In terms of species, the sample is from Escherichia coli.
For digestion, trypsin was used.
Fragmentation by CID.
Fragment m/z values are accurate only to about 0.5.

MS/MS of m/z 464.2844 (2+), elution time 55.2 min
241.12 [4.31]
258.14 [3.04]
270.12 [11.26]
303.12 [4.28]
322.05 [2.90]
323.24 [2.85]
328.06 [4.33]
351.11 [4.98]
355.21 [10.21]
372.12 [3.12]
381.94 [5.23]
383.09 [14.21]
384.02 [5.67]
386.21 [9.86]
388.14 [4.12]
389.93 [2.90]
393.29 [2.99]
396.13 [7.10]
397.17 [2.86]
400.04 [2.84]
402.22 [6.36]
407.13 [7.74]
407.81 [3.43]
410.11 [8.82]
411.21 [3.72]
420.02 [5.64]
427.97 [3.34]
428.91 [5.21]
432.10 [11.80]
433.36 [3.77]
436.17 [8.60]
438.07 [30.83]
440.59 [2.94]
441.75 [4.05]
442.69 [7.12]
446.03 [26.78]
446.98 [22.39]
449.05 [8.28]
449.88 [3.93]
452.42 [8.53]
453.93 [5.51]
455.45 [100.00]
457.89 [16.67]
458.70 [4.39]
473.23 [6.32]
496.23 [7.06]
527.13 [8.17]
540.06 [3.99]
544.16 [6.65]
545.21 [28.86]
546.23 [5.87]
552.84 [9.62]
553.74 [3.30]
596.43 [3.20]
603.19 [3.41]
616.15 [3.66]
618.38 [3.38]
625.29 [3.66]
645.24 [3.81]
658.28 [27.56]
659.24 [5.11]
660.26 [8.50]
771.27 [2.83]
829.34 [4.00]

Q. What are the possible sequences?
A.
* VGILLEQR (high, 99%)

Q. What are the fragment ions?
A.
mz,ion
270.12,b3
303.12,y2
355.21,a4
383.09,b4
386.21,y6²⁺
432.10,y3
455.45,p-H2O²⁺
496.23,b5
527.13,y4-H2O
545.21,y4
546.23,y4 M+1
625.29,b6
658.28,y5
659.24,y5 M+1

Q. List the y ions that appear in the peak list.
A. y2, y3, y4, y5 and y6.

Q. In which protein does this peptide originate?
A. Probable multidrug ABC transporter permease YbhS (ybhS, P0AFQ4), residues 56 to 63.

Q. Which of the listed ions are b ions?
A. b3, b4, b5 and b6.

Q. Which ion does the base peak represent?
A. m/z 455.45 is due to p-H2O²⁺, that is, the whole peptide after loss of water.